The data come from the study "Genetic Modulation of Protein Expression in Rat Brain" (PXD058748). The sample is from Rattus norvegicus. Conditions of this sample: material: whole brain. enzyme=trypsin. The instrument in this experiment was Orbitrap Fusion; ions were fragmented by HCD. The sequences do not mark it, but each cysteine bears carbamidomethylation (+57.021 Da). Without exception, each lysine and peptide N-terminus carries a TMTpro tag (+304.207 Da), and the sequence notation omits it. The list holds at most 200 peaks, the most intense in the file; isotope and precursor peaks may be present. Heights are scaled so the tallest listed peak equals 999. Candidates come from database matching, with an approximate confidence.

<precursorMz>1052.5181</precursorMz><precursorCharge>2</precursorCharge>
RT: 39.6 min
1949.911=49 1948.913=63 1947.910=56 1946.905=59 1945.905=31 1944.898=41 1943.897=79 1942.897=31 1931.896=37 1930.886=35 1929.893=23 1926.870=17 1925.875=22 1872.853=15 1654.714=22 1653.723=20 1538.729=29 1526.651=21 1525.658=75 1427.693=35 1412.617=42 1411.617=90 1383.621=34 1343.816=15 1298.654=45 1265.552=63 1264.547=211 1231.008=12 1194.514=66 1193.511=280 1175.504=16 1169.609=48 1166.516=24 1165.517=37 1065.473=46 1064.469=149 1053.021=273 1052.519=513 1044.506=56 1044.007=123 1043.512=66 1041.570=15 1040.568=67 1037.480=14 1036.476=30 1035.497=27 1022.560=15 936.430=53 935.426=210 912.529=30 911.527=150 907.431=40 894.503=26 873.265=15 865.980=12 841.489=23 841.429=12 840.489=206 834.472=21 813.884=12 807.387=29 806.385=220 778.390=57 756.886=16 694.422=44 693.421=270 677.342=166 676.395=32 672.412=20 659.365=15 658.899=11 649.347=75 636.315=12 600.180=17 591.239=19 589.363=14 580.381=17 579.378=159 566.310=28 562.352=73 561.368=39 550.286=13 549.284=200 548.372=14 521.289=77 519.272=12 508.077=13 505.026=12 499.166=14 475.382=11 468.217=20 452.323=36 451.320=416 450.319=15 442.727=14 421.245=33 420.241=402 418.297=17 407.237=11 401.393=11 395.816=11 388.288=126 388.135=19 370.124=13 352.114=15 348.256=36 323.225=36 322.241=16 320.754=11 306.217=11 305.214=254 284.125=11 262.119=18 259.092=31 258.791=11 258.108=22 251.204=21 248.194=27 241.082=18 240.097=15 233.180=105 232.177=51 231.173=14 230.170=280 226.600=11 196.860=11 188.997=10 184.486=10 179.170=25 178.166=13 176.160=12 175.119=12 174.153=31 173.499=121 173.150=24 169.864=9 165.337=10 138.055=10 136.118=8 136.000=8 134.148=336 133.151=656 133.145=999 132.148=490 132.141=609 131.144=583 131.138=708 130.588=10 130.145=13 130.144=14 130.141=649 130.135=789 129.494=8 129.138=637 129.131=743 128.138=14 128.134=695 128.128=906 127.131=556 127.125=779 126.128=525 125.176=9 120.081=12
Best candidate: DEQEEEEAFNQK (99%)
Chemical formula: C77[13C]14H140N18[15N]4O34 | Calculated monoisotopic mass: 2103.0253 Da | Precursor mass error: -1.8 ppm | Explained intensity: 89% | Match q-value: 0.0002 | From protein: Voltage-dependent R-type calcium channel subunit alpha-1E (Cacna1e, Q07652) | Organism: Rattus norvegicus | Observed mass: 2103.022 Da | Residues the ladder does not order: none
Peak annotations:
immonium F	120.081
reporter	126.128
reporter	127.125
reporter	127.131
reporter	128.128
reporter	128.134
reporter	128.138
reporter	129.131
reporter	129.138
reporter	130.135
reporter	130.141
reporter	130.144
reporter	130.145
reporter	131.138
reporter	131.144
reporter	132.141
reporter	132.148
reporter	133.145
reporter	133.151
reporter	134.148
EQ-H2O internal	240.097
EE-H2O internal	241.082
EQ internal	258.108
EE internal	259.092
FN internal	262.119
intact tag	305.214
intact tag M+1	306.217
EEE-H2O internal	370.124
EEE internal	388.135
b1	420.241
b1 M+1	421.245
y1	451.320
y1 M+1	452.323
a2	521.289
b2	549.284
b2 M+1	550.286
y2-H2O	561.368
y2-NH3	562.352
y2	579.378
y2 M+1	580.381
a3	649.347
y3-NH3	676.395
b3	677.342
y3	693.421
y3 M+1	694.422
a4	778.390
b4	806.385
b4 M+1	807.387
y4	840.489
y4 M+1	841.489
y5-NH3	894.503
a5	907.431
y5	911.527
y5 M+1	912.529
b5	935.426
b5 M+1	936.430
y6-H2O	1022.560
a6	1036.476
a6 M+1	1037.480
y6	1040.568
y6 M+1	1041.570
precursor-H2O++	1043.512
precursor-NH3++	1044.007
precursor-NH3++ M+1	1044.506
precursor++	1052.519
precursor++ M+1	1053.021
b6	1064.469
b6 M+1	1065.473
a7	1165.517
a7 M+1	1166.516
y7	1169.609
b7-H2O	1175.504
b7	1193.511
b7 M+1	1194.514
b8	1264.547
b8 M+1	1265.552
y8	1298.654
a9	1383.621
b9	1411.617
b9 M+1	1412.617
y9	1427.693
b10	1525.658
b10 M+1	1526.651
y10-NH3	1538.729
b11	1653.723
b11 M+1	1654.714